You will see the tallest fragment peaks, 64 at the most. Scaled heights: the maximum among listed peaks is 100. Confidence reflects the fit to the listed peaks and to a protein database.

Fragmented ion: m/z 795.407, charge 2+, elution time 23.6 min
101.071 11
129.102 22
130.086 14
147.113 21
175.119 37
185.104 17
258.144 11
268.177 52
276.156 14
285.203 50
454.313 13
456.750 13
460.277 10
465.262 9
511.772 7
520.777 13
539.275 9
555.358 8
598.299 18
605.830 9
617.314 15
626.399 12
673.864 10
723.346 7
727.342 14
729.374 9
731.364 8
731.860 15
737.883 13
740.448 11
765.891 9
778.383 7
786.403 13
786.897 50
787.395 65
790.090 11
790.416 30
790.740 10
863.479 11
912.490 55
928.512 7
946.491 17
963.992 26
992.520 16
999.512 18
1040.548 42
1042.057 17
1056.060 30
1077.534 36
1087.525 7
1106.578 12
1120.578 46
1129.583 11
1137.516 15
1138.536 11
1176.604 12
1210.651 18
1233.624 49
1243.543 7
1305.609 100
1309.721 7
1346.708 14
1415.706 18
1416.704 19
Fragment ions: y1 +R at 175.119; y4 +FFE at 598.299; y5 +E at 727.342; y9 at 1137.516; y11 +PA at 1305.609; y12^2+ +R at 731.364; b2 +KR at 285.203; b8 at 863.479; b9 +E at 992.520; b12 +FFE at 1415.706; b2-17 at 268.177; precursor-18^2+ at 786.403; precursor-17^2+ at 786.897; y12^2+ iso1 at 731.860; precursor-17^2+ iso1 at 787.395; b12 iso1 at 1416.704
Assignment: KRPAPSPEEFFER, very strong
PTMs: none
Molecular formula: C72H108N20O21
Monoisotopic mass: 1588.7998 Da
Bond coverage: 6 of 12
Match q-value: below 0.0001
From protein: Prepilin-type N-terminal cleavage/methylation domain-containing protein (Amuc_1525, B2ULF9)
Protein positions: 329-341
Organism: Akkermansia muciniphila
Likely interfering peptide: VRVVTANGDQLGVMNTRDALEK [z=3] - y1 at 147.113; y2 at 276.156; b4 at 454.313; y4 at 460.277; b5 at 555.358; b6 at 626.399; b9 at 912.490; y8 at 946.491; b10 at 1040.548; y9 at 1077.534; y10 at 1176.604; b12 at 1210.651; y11 at 1233.624; b13 at 1309.721; y12 at 1346.708

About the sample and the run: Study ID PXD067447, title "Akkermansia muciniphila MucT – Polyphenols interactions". The sample originates from Akkermansia muciniphila ATCC BAA-835. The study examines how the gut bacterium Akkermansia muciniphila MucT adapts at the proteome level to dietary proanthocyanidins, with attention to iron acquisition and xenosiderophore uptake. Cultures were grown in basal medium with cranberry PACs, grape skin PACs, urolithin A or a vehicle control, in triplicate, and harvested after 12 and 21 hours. The sample was digested using trypsin. The instrument was Orbitrap Exploris 480, and the fragmentation method was HCD.